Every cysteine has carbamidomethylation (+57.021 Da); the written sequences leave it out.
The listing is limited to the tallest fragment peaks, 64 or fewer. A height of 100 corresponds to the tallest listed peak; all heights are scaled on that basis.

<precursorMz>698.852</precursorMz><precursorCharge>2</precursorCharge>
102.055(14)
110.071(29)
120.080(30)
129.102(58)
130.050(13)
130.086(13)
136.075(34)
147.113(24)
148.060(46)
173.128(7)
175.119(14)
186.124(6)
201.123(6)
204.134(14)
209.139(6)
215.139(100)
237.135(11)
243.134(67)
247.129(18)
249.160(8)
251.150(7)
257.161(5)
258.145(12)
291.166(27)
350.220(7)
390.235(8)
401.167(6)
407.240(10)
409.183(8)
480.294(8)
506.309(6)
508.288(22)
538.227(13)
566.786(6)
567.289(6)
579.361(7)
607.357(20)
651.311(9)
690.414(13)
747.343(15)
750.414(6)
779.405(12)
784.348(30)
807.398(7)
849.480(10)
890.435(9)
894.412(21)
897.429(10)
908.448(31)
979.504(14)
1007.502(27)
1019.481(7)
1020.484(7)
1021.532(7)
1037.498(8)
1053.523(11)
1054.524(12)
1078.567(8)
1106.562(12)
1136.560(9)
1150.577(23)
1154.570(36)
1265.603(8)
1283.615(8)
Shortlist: {"IETGVIHVGDEVE": 0.99}
Mods: none
Molecular formula: C60H97N15O23
Calculated mass: 1395.6882 Da
Matched intensity: 50%
Bonds covered: 10 of 12
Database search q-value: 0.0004
Protein: Elongation factor Tu (tuf, A0A2G9IHV0)
Position in protein: 233-245
Measured neutral mass: 1395.689 Da
Order not shown by the fragments: G4-V5, G9-D10
What each peak is: 215.139 [a2], 243.134 [b2], 148.060 [y1], 1154.570 [y11], 784.348 [y7], 110.071 [Imm-H], 1150.577 [b11], 247.129 [y2], 102.055 [Imm-E], 130.050 [y1-H2O], 258.145 [int. TGV], 1054.524 [y10 13C], 237.135 [int. HV], 1053.523 [y10], 849.480 [b8], 897.429 [y8], 407.240 [int. GVIH], 1136.560 [y11-H2O], 1265.603 [y12-H2O], 409.183 [int. HVGD], 1283.615 [y12], 350.220 [int. VIH], 1021.532 [b10], 251.150 [int. IH], 567.289 [b11-H2O²⁺ 13C], 750.414 [b7], 401.167 [int. VGDE], 209.139 [int. HV-CO], 566.786 [b11-H2O²⁺]

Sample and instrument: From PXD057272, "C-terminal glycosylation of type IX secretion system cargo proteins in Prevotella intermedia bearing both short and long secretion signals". The sample was taken from Prevotella intermedia ATCC 25611 = DSM 20706. The peptides result from digestion with trypsin. Instrument used: Orbitrap Fusion Lumos.